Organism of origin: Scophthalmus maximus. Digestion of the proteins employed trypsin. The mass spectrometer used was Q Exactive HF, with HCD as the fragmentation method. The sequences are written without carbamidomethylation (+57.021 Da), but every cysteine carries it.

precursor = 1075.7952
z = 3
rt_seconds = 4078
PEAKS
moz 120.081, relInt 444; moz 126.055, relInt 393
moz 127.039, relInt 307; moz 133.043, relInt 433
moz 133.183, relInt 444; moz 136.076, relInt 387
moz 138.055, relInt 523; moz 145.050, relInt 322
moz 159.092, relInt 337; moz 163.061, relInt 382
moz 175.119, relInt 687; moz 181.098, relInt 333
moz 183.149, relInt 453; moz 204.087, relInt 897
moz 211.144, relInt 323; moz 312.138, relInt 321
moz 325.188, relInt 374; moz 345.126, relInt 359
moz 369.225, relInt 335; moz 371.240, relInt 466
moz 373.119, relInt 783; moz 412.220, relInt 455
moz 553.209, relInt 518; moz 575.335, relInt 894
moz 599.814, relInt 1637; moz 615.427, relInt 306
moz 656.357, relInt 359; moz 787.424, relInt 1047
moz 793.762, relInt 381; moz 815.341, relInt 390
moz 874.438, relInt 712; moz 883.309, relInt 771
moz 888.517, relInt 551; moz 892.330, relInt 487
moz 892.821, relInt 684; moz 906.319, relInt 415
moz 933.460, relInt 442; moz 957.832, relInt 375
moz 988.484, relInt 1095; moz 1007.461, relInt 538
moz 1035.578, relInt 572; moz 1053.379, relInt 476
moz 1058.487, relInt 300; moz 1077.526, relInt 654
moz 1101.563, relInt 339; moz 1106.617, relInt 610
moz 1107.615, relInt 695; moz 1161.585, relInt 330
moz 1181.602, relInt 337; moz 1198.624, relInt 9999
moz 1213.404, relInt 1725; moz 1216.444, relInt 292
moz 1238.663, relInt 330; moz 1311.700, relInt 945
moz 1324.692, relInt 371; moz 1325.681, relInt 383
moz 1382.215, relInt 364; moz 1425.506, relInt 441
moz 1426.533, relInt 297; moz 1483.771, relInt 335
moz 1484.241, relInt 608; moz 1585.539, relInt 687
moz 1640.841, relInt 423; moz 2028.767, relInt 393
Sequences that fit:
- THEEM[Oxidation]MMFCPDCPTMIPLNSPDGFPVR: 40%
- THEEMM[Oxidation]MFCPDCPTMIPLNSPDGFPVR: 30%
- THEEMMM[Oxidation]FCPDCPTMIPLNSPDGFPVR: 25%
The fragments leave the site open.
Marked peaks under the best match: 175.119 -> y1, 371.240 -> y3, 575.335 -> y5, 787.424 -> y7, 874.438 -> y8, 988.484 -> y9, 1101.563 -> y10, 1198.624 -> y11, 599.814 -> y11++, 1311.700 -> y12, 656.357 -> y12++, 1640.841 -> y15, 906.319 -> b7, 1053.379 -> b8, 1213.404 -> b9, 1425.506 -> b11, 1585.539 -> b12, 892.330 -> b14++, 957.832 -> b15++, 1181.602 -> y11-NH3, 883.309 -> b14-H2O++, 183.149 -> IP-CO internal, 211.144 -> IP internal, 325.188 -> PLN internal, 373.119 -> CPD internal, 412.220 -> PLNS internal, 120.081 -> imm F, 133.043 -> imm C(cam)